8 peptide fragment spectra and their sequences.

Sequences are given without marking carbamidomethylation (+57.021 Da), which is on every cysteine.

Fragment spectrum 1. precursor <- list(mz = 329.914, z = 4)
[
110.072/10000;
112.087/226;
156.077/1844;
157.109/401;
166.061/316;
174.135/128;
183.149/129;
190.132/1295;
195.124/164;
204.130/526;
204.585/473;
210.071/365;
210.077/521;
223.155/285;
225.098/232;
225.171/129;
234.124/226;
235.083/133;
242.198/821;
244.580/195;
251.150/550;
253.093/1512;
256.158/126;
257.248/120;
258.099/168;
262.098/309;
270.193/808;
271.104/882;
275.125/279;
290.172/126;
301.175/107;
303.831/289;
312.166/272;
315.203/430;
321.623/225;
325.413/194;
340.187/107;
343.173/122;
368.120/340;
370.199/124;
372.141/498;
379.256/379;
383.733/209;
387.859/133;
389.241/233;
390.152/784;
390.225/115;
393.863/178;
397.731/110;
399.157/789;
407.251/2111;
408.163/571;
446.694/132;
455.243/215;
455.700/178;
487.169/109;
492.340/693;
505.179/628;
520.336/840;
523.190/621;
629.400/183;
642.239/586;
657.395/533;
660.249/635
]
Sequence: RIHIHHDHDH
Probability correct: 99%
Alternatives: none
Modifications: none
Backbone bonds with an ion: 8 of 9
Neutral mass: 1315.627 Da
Stretches of unproven order: R1-I2
Interpreted peaks:
* 110.07 = immonium H
* 112.09 = immonium R-NH3
* 156.08 = y1
* 195.12 = b3-H2O(2+)
* 204.13 = b3(2+)
* 204.59 = y3(2+)
* 223.16 = internal IH-CO
* 242.20 = a2
* 251.15 = internal IH
* 253.09 = y2-H2O
* 262.10 = y4(2+)
* 270.19 = b2
* 271.10 = y2
* 275.13 = internal HH
* 303.83 = b7(3+)
* 321.62 = y5-H2O(2+)
* 325.41 = precursor-H2O(4+)
* 368.12 = internal DHD
* 379.26 = a3
* 387.86 = b9(3+)
* 389.24 = b3-H2O
* 390.15 = y3-H2O
* 390.23 = b3-NH3
* 397.73 = b6(2+)
* 399.16 = y6(2+)
* 407.25 = b3
* 408.16 = y3
* 446.69 = y7-H2O(2+)
* 455.24 = b7(2+)
* 455.70 = y7(2+)
* 492.34 = a4
* 505.18 = y4-H2O
* 520.34 = b4
* 523.19 = y4
* 629.40 = a5
* 642.24 = y5-H2O
* 657.40 = b5
* 660.25 = y5

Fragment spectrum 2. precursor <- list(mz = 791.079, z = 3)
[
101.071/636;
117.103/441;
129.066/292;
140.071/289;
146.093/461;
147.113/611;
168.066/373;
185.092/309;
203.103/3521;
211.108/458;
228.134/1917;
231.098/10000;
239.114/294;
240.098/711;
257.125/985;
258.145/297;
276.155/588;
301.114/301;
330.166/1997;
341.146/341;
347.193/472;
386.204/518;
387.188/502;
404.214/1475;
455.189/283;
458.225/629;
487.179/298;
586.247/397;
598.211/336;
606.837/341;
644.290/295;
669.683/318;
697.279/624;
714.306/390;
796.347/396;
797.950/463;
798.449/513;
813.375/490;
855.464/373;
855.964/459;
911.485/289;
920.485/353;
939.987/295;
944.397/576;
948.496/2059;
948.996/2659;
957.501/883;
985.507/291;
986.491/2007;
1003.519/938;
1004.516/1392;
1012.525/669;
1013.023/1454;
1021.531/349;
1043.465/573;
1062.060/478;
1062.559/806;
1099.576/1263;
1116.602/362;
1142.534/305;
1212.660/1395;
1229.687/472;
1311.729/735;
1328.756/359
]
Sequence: TEVQGEDGQVVLIKQEKDREA
Probability correct: 90%
Alternatives: none
Modifications: none
Backbone bonds with an ion: 9 of 20
Neutral mass: 2370.215 Da
Stretches of unproven order: T1-E2, G5-E6, D7-Q9, K14-A21
Interpreted peaks:
* 101.07 = immonium Q
* 203.10 = a2
* 228.13 = internal VQ
* 231.10 = b2
* 258.15 = internal EK
* 301.11 = internal DGQ
* 330.17 = b3
* 386.20 = internal KQE
* 458.23 = b4
* 606.84 = y10-NH3(2+)
* 644.29 = b6
* 797.95 = y14-H2O(2+)
* 798.45 = y14-NH3(2+)
* 855.46 = y15-H2O(2+)
* 855.96 = y15-NH3(2+)
* 920.49 = y16-NH3(2+)
* 944.40 = b9
* 948.50 = y17-H2O(2+)
* 949.00 = y17-NH3(2+)
* 957.50 = y17(2+)
* 985.51 = y8-H2O
* 986.49 = y8-NH3
* 1003.52 = y8
* 1012.53 = y18-H2O(2+)
* 1013.02 = y18-NH3(2+)
* 1021.53 = y18(2+)
* 1043.47 = b10
* 1062.06 = y19-H2O(2+)
* 1062.56 = y19-NH3(2+)
* 1099.58 = y9-NH3
* 1116.60 = y9
* 1142.53 = b11
* 1212.66 = y10-NH3
* 1229.69 = y10
* 1311.73 = y11-NH3
* 1328.76 = y11

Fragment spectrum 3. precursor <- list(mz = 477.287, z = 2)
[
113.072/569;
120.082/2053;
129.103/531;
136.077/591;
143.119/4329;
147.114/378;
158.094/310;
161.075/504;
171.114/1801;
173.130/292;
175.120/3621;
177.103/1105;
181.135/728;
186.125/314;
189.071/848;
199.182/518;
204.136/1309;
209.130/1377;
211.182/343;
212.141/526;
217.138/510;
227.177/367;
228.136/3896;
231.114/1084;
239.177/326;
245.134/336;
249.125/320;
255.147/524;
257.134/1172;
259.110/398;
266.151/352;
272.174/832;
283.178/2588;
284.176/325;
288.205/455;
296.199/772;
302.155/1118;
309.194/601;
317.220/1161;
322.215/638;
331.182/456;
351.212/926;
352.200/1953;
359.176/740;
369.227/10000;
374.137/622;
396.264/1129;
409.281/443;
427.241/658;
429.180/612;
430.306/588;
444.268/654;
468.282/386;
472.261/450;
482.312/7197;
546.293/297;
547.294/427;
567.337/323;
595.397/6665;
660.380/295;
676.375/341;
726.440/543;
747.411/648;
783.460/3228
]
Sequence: GLGMLLPPR
Probability correct: 99%
Alternatives: none
Modifications: none
Backbone bonds with an ion: 7 of 8
Neutral mass: 952.559 Da
Stretches of unproven order: G1-L2
Interpreted peaks:
* 143.12 = a2
* 158.09 = y1-NH3
* 161.08 = internal GM-CO
* 171.11 = b2
* 175.12 = y1
* 189.07 = internal GM
* 199.18 = internal LL-CO
* 217.14 = internal ML-CO
* 227.18 = internal LL
* 228.14 = b3
* 245.13 = internal ML
* 255.15 = y2-NH3
* 272.17 = y2
* 302.16 = internal LGM
* 331.18 = a4
* 352.20 = y3-NH3
* 359.18 = b4
* 369.23 = y3
* 444.27 = a5
* 468.28 = precursor-H2O(2+)
* 472.26 = b5
* 482.31 = y4
* 567.34 = b6-H2O
* 595.40 = y5
* 726.44 = y6
* 783.46 = y7

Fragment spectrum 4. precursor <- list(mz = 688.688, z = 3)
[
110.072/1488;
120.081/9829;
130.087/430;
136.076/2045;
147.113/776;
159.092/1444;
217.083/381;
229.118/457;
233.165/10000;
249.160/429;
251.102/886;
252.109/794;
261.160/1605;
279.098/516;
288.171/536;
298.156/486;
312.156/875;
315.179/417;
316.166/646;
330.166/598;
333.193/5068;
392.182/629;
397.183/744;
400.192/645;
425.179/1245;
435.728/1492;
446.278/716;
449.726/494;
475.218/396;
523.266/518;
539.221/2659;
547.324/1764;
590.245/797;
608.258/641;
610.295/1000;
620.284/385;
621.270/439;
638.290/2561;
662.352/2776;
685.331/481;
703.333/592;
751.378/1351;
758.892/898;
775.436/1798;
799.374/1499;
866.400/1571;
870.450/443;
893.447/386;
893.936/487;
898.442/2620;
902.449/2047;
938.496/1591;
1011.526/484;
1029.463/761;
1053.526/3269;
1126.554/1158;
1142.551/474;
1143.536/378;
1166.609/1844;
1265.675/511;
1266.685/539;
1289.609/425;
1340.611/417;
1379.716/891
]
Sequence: FIDTAHNVIDYIDTIWK
Probability correct: 99%
Alternatives: none
Modifications: none
Backbone bonds with an ion: 13 of 16
Neutral mass: 2063.042 Da
Stretches of unproven order: F1-I2, D3-A5
Interpreted peaks:
* 110.07 = immonium H
* 120.08 = immonium F
* 130.09 = y1-NH3
* 136.08 = immonium Y
* 147.11 = y1
* 159.09 = immonium W
* 217.08 = internal DT
* 229.12 = internal ID
* 233.17 = a2
* 251.10 = internal DY-CO
* 252.11 = internal HN
* 261.16 = b2
* 279.10 = internal DY
* 312.16 = internal IDT-H2O
* 315.18 = y2-H2O
* 316.17 = y2-NH3
* 330.17 = internal IDT
* 333.19 = y2
* 392.18 = internal IDY
* 400.19 = b7(2+)
* 425.18 = internal DTAH
* 446.28 = y3
* 449.73 = b8(2+)
* 547.32 = y4
* 662.35 = y5
* 685.33 = b6
* 758.89 = y12(2+)
* 775.44 = y6
* 799.37 = b7
* 870.45 = a8
* 893.45 = y15-H2O(2+)
* 893.94 = y15-NH3(2+)
* 898.44 = b8
* 902.45 = y15(2+)
* 938.50 = y7
* 1011.53 = b9
* 1053.53 = y8
* 1126.55 = b10
* 1166.61 = y9
* 1265.68 = y10
* 1266.69 = y10 isotope
* 1289.61 = b11
* 1379.72 = y11

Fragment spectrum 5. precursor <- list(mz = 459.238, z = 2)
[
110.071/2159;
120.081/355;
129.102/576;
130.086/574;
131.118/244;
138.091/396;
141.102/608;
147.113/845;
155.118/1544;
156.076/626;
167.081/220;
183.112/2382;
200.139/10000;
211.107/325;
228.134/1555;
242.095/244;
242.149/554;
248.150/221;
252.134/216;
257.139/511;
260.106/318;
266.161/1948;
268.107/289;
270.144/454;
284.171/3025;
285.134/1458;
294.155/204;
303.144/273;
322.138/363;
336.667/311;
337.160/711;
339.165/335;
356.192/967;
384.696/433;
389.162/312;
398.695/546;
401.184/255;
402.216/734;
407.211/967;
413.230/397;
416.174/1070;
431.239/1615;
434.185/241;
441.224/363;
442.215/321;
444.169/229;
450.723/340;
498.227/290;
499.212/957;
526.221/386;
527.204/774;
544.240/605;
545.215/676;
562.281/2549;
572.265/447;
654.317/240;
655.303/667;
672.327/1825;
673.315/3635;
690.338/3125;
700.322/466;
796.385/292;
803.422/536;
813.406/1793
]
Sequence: NLQMFHK
Probability correct: 99%
Alternatives: none
Modifications: none
Backbone bonds with an ion: 6 of 6
Neutral mass: 916.461 Da
Stretches of unproven order: none
Interpreted peaks:
* 110.07 = immonium H
* 120.08 = immonium F
* 129.10 = y1-H2O
* 130.09 = y1-NH3
* 147.11 = y1
* 200.14 = a2
* 211.11 = b2-NH3
* 228.13 = b2
* 242.15 = internal LQ
* 257.14 = internal FH-CO
* 260.11 = internal QM
* 266.16 = y2-H2O
* 284.17 = y2
* 285.13 = internal FH
* 337.16 = y5-NH3(2+)
* 339.17 = b3-NH3
* 356.19 = b3
* 402.22 = y6(2+)
* 413.23 = y3-H2O
* 416.17 = internal MFH
* 431.24 = y3
* 450.72 = precursor-NH3(2+)
* 562.28 = y4
* 673.32 = y5-NH3
* 690.34 = y5
* 803.42 = y6

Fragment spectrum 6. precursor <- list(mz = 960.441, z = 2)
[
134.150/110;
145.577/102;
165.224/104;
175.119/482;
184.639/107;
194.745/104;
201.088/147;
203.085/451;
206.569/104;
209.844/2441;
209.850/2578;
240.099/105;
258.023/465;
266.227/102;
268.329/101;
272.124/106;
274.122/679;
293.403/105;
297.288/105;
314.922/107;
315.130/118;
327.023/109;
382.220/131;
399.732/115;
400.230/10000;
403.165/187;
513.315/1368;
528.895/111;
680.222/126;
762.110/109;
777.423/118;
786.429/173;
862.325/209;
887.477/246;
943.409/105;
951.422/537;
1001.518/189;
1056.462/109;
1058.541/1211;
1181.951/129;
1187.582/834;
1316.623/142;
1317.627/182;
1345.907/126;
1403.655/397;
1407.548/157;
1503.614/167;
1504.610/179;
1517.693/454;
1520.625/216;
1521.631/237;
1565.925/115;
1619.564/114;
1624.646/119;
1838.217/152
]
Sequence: MAAENSEEGNTCIIPQR
Probability correct: 99%
Alternatives: none
Modifications: only the fixed ones
Backbone bonds with an ion: 13 of 16
Neutral mass: 1918.867 Da
Stretches of unproven order: M1-A2, C12-I13, P15-Q16
Interpreted peaks:
* 175.12 = y1
* 201.09 = internal AE
* 203.09 = b2
* 272.12 = internal AAE
* 274.12 = b3
* 315.13 = internal AEN
* 382.22 = y3-H2O
* 400.23 = y3
* 403.17 = b4
* 513.32 = y4
* 786.43 = y6
* 862.33 = b8
* 887.48 = y7
* 951.42 = precursor-H2O(2+)
* 1001.52 = y8
* 1058.54 = y9
* 1187.58 = y10
* 1316.62 = y11
* 1317.63 = y11 isotope
* 1403.66 = y12
* 1407.55 = b13
* 1503.61 = b14-NH3
* 1504.61 = b14-NH3 isotope
* 1517.69 = y13
* 1520.63 = b14
* 1521.63 = b14 isotope

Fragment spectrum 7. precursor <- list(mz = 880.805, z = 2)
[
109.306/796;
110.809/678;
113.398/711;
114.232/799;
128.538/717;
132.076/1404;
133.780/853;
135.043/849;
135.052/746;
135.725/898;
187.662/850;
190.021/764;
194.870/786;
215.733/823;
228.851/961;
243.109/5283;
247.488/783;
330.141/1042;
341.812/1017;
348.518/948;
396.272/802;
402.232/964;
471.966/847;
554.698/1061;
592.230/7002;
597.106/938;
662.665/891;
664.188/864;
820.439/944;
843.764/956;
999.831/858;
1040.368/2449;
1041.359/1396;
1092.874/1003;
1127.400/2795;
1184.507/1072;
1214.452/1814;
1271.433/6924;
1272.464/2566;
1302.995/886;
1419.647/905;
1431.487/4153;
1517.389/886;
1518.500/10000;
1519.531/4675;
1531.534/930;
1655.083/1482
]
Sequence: NQSCGSSCCQPCCR
Probability correct: 90%
Alternatives: none
Modifications: only the fixed ones
Backbone bonds with an ion: 6 of 13
Neutral mass: 1759.595 Da
Stretches of unproven order: N1-Q2, G5-S6, C8-Q10, P11-R14
Interpreted peaks:
* 243.11 = b2
* 330.14 = b3
* 592.23 = y4
* 1040.37 = y7
* 1127.40 = y8
* 1271.43 = y10
* 1431.49 = y11
* 1518.50 = y12

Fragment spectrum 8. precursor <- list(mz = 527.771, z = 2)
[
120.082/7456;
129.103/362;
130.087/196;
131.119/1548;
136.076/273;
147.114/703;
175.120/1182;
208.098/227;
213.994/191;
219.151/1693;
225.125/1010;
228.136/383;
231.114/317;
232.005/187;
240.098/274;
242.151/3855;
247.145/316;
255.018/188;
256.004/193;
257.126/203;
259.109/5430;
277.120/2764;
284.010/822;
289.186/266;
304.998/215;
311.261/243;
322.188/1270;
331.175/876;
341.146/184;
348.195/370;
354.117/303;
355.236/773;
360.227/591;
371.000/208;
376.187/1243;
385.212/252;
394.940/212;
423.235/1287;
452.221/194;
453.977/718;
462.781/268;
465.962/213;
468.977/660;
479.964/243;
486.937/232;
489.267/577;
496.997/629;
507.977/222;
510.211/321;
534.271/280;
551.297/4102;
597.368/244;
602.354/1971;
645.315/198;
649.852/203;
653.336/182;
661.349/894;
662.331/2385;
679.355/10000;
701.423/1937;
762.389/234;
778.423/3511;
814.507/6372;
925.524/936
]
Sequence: [+42.0106]-SFVQQTFR
Probability correct: 99%
Alternatives: none
Modifications: acetylation on the N-terminus
Backbone bonds with an ion: 6 of 7
Neutral mass: 1053.527 Da
Stretches of unproven order: S1-F2
Interpreted peaks:
* 120.08 = immonium F
* 175.12 = y1
* 219.15 = internal FV-CO
* 228.14 = internal VQ
* 247.15 = internal FV
* 257.13 = internal QQ
* 259.11 = b2-H2O
* 277.12 = b2
* 322.19 = y2
* 331.18 = y5-H2O(2+)
* 348.20 = a3
* 376.19 = b3
* 423.24 = y3
* 534.27 = y4-NH3
* 551.30 = y4
* 661.35 = y5-H2O
* 662.33 = y5-NH3
* 679.36 = y5
* 778.42 = y6
Likely interfering peptide: LQLVLEAAAK (2+), giving y1 147.11, b2 242.15, y3 289.19, b3 355.24, y4 360.23, y5 489.27, y6 602.35, y7 701.42, y8 814.51

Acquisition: Source species: Homo sapiens. Fragmentation: HCD.